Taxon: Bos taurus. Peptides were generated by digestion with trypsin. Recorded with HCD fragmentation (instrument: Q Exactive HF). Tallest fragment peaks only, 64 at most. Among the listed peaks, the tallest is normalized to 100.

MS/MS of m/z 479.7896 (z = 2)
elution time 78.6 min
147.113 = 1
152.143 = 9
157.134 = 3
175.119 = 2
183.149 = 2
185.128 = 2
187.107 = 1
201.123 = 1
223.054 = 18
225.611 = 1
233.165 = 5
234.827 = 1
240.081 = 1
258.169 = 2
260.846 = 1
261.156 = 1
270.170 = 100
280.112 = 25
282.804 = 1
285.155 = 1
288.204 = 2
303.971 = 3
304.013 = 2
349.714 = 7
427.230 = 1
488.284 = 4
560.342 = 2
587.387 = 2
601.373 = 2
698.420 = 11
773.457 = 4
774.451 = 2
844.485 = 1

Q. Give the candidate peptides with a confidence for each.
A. FIPLAELR, probability 99%

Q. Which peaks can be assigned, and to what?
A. 175.119 (y1); 233.165 (a2); 288.204 (y2); 349.714 (y6(2+)); 488.284 (y4); 601.373 (y5); 698.420 (y6)

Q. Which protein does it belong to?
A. Thymocyte nuclear protein 1 (THYN1, A0AAA9TG00), residues 173 to 180.

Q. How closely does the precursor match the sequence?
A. The error is -0.1 ppm, given a calculated m/z of 479.7897.

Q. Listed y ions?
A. y1, y2, y4, y5 and y6.